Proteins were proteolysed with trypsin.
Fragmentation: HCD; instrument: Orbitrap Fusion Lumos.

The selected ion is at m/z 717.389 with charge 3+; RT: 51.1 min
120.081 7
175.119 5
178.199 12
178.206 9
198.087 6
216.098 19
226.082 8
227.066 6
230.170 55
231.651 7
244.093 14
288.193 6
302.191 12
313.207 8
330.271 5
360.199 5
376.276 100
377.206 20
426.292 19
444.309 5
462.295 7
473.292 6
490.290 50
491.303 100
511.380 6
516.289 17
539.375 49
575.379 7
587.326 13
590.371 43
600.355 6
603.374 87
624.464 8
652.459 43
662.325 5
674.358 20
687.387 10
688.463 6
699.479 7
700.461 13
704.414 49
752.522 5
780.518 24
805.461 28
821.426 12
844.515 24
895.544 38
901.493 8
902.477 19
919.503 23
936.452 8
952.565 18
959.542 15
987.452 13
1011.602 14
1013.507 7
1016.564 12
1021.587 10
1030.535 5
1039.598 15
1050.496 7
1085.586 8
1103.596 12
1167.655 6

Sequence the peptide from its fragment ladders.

The precursor at m/z 717.389 with charge 3+ has a neutral mass of 2149.145 Da.

With water plus a proton (19.018) as the starting point, the y ladder from the C-terminus reads:
y1 376.276: +357.258 = K(+229.16)
y2 491.303: +115.027 = D
y3 590.371: +99.068 = V
y4 704.414: +114.043 = N
y5 805.461: +101.047 = T
y6 919.503: +114.042 = N
Subtract the last y ion from the whole peptide (MH+): 1230.65 = a stretch that the mass alone does not identify

Starting from a proton (1.007), the b series reads from the N-terminus:
b1 377.206: +376.199 = M(+15.99) with the terminal +229.16
b2 490.290: +113.084 = L/I
b3 603.374: +113.084 = L/I
b5 844.515: +241.141 = a gap that fits L/I + Q (order open)
b6 959.542: +115.027 = D
b7 1016.564: +57.022 = G
b8 1103.596: +87.032 = S

From b 1103.596, y 919.503 and the neutral mass: 128.06 = Q

The steps fix [TMT6plex]-M[Oxidation]LL[241.141]DGSQNTNVDK[TMT6plex], where a mass stands for residues that they leave open. L stands for leucine or isoleucine, which have the same mass.

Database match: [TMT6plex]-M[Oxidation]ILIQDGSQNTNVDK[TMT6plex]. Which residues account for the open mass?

Gap 241.141 -> IQ (241.143)
The whole peptide comes to 2149.145 Da, against 2149.145 measured.

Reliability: 99%
Fragment assignments:
491.30	y2
376.28	y1
603.37	b3
230.17	intact tag
490.29	b2
704.41	y4
539.38	b3-CH4SO
590.37	y3
652.46	b4-CH4SO
895.54	b6-CH4SO
805.46	y5
844.52	b5
780.52	b5-CH4SO
919.50	y6
377.21	b1
426.29	b2-CH4SO
216.10	int(SQ)
902.48	y6-NH3
952.57	b7-CH4SO
959.54	b6
1039.60	b8-CH4SO
244.09	int(QD)
1103.60	b8
1016.56	b7
687.39	y4-NH3
1085.59	b8-H2O
901.49	y6-H2O
462.30	a2
575.38	a3
198.09	int(SQ-H2O)
473.29	y2-H2O
1167.66	b9-CH4SO
1030.54	y7-NH3